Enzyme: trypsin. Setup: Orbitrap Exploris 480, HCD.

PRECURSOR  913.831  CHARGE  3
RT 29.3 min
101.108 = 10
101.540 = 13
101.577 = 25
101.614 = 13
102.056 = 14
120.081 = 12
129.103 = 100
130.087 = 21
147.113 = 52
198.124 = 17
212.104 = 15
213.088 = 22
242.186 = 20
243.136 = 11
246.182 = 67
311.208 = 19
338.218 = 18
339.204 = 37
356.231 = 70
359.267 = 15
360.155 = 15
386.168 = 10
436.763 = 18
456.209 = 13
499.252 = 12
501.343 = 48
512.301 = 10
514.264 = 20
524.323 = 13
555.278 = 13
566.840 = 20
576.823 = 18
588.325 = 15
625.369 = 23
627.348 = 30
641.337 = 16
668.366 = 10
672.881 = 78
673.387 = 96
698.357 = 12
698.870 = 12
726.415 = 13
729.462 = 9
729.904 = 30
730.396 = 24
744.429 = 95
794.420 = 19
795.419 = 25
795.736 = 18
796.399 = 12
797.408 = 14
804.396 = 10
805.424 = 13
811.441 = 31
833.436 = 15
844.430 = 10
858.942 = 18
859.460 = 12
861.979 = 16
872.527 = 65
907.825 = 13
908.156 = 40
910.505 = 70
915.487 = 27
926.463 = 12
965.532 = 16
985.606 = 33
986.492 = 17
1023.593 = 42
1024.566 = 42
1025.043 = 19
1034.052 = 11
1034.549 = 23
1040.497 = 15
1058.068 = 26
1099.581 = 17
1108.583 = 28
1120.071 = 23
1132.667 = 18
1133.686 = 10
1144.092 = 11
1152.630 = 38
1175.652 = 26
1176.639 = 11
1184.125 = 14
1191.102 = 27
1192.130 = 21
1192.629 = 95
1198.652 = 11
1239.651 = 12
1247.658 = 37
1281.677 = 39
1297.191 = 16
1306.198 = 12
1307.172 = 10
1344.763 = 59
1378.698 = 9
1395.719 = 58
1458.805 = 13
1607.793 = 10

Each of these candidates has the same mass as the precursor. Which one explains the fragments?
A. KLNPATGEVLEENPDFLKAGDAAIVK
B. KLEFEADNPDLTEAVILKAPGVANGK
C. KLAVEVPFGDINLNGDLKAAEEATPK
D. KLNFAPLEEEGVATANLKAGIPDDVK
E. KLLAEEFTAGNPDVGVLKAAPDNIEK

Answer A: KLNPATGEVLEENPDFLKAGDAAIVK. Number of matched b and y ions: 44 for A, 4 for B, 4 for C, 8 for D and 4 for E.

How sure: secure
Marked peaks: 101.108 a1; 102.056 imm(E); 120.081 imm(F); 129.103 y1-18; 130.087 y1-17; 147.113 y1; 212.104 internal NP; 213.088 internal PD; 242.186 b2; 243.136 internal LE; 246.182 y2; 338.218 b3-18; 339.204 b3-17; 356.231 b3; 359.267 y3; 360.155 internal PDF; 436.763 y9^2+; 456.209 internal PATGE; 501.343 y5; 512.301 b10^2+; 524.323 b5; 555.278 internal PATGEV; 566.840 y11^2+; 576.823 b11^2+; 625.369 b6; 641.337 b12^2+; 672.881 y13^2+; 673.387 y7; 698.357 b13^2+; 726.415 y8-18; 729.904 y14^2+; 744.429 y8; 794.420 y15^2+; 795.419 y23^3+; 804.396 b15^2+; 811.441 b8; 833.436 y24^3+; 858.942 y16^2+; 872.527 y9; 907.825 precursor-18^3+; 908.156 precursor-17^3+; 910.505 b9; 915.487 y17^2+; 985.606 y10; 1023.593 b10; 1025.043 b19-18^2+; 1034.052 b19^2+; 1034.549 b19^2+ 13C; 1058.068 y20^2+; 1099.581 y21-18^2+; 1108.583 y21^2+; 1120.071 b21^2+; 1132.667 y11; 1144.092 y22^2+; 1152.630 b11; 1184.125 y23-17^2+; 1191.102 b23^2+; 1192.629 y23^2+; 1247.658 b24^2+; 1281.677 b12; 1297.191 b25^2+; 1306.198 y25^2+; 1344.763 y13; 1378.698 b13-17; 1395.719 b13; 1458.805 y14; 1607.793 b15